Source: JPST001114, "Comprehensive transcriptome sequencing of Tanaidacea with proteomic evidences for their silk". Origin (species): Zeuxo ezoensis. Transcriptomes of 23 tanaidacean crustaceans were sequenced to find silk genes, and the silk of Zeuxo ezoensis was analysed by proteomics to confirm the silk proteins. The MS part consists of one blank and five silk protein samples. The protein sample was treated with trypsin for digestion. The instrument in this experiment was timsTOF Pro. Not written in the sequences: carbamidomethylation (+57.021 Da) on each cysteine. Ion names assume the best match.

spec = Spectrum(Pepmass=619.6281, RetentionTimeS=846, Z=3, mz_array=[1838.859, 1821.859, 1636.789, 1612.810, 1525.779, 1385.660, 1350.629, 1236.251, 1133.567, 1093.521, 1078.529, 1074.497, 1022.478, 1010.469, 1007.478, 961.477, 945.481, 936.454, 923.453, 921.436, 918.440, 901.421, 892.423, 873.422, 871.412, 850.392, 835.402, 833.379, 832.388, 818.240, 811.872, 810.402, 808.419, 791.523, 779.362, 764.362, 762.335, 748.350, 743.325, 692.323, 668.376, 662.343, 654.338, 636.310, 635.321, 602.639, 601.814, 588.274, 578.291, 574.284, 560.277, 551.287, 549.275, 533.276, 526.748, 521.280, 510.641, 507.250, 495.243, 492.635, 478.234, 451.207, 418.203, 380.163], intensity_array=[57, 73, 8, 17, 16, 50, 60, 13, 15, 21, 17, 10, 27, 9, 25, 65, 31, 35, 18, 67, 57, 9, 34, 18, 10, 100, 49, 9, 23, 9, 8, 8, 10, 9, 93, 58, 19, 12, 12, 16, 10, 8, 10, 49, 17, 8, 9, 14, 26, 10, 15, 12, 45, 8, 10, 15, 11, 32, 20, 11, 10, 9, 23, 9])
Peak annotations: y5 507.250, y6 578.291, y7 692.323, y8 779.362, y9 850.392, y10 921.436, y11 1022.478, y12 1093.521, b4 478.234, b5 549.275, b6 636.310, b7 764.362, b8 835.402, b8++ 418.203, b9 936.454, b10 1007.478, b11 1078.529, b14 1350.629, y6-H2O 560.277, y8-NH3 762.335, y9-H2O 832.388, y9-NH3 833.379, b9-H2O 918.440, b10-H2O++ 495.243, b12-H2O++ 574.284, a5 521.280
Interpretation: RAYSASQATAASNAASSSR
Chance of being right: 0.99
Other possibilities: -
Elemental formula: C73H121N27O30 | Cleavages seen: 11 of 18 | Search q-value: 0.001 | Source protein: Fibroin 2A (A0A8K1SRZ6) | Precursor neutral mass: 1855.862 Da | Termini: one end was not made by the enzyme